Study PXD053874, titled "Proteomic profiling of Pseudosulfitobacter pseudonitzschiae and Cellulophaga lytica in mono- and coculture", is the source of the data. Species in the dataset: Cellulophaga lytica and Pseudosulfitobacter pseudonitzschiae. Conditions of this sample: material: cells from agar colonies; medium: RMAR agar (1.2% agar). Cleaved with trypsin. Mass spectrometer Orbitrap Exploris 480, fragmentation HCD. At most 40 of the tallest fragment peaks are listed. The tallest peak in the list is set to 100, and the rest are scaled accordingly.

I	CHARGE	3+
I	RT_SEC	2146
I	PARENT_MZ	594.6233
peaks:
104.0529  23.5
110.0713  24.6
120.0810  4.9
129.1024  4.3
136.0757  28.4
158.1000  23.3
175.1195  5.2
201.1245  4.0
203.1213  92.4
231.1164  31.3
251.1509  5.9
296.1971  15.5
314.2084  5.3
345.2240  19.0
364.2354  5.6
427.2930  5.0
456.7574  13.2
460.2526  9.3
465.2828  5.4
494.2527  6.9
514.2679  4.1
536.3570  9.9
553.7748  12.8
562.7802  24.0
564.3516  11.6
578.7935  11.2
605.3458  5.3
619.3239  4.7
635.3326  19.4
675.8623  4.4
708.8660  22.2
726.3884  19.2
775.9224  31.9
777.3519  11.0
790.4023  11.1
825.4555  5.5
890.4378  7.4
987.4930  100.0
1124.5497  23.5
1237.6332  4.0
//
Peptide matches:
1) SDYFLEDGTYFRIR, 0.99
Molecular formula: C82H116N20O25; Calculated monoisotopic mass: 1780.8420 Da; Precursor mass error: +3.4 ppm; Bond coverage: 7 of 13; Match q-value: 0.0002; Residues the ladder does not order: S1-D2, G8-I13
Peaks accounted for:
120.0810	imm. F
136.0757	imm. Y
175.1195	y1
456.7574	y7++
514.2679	y8++
578.7935	y9++
635.3326	y10++
708.8660	y11++
790.4023	y12++